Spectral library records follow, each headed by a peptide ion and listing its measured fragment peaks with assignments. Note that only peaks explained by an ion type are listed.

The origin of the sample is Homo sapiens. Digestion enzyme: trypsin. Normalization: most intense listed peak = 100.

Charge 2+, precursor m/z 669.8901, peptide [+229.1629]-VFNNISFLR
112.087	6	imm R-NH3
120.081	45	imm F
158.092	12	y1-NH3
175.119	61	y1
228.134	3	int(NI)
230.170	100	intact tag
235.108	5	int(SF)
262.119	10	int(FN)
271.177	11	y2-NH3
301.243	32	a1
329.238	40	b1
376.162	11	int(FNN)
476.306	18	b2
590.348	20	b3
704.395	49	b4
749.431	4	y6
789.487	5	a5
817.474	16	b5
863.469	5	y7
886.503	19	b6-H2O
904.513	23	b6
1010.550	37	y8
1051.566	4	b7
Chance of being right: 99%